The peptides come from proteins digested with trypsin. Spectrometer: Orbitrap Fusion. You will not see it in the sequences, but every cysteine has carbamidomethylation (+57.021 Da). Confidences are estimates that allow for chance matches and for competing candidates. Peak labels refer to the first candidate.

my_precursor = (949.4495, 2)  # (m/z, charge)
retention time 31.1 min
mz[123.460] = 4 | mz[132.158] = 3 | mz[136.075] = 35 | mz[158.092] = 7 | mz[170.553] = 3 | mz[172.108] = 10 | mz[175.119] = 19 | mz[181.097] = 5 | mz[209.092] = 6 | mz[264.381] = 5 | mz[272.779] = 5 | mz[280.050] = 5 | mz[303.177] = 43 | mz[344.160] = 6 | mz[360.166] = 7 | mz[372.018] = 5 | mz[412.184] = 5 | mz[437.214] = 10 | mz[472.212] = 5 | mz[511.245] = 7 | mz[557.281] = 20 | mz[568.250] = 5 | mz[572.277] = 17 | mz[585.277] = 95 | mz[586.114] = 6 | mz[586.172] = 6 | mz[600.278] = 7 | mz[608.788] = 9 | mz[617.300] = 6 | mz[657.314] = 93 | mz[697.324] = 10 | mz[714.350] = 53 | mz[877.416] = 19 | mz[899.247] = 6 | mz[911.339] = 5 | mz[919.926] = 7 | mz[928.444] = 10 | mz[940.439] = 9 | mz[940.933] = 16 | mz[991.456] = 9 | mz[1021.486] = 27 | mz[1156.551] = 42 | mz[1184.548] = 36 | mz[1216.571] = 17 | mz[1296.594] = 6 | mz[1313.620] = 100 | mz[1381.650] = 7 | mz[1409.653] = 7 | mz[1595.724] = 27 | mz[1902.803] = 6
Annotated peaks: immonium Y at 136.075, y1-NH3 at 158.092, y1 at 175.119, a2 at 181.097, b2 at 209.092, y3 at 303.177, a3 at 344.160, internal PGAGE at 412.184, internal PPQN at 437.214, y5-NH3 at 472.212, b9^2 at 511.245, a5 at 557.281, b5-NH3 at 568.250, b5 at 585.277, y7-NH3 at 600.278, y12^2 at 608.788, y7 at 617.300, y13^2 at 657.314, y8-NH3 at 697.324, y8 at 714.350, y9 at 877.416, prec-H2O^2 at 940.439, prec-NH3^2 at 940.933, y10 at 991.456, b9 at 1021.486, a10 at 1156.551, b10 at 1184.548, y12 at 1216.571, y13-NH3 at 1296.594, y13 at 1313.620, b13 at 1409.653, b15 at 1595.724
Plausible peptides: {"(-17.03)-QPYGRPPQNYPGAGEAGR": "99%"}
PTMs: cyclisation to pyroglutamate on the N-terminus; Chemical formula: C83H120N26O26; Matched intensity: 87%; Backbone bonds with an ion: 10 of 17; Neutral mass: 1896.884 Da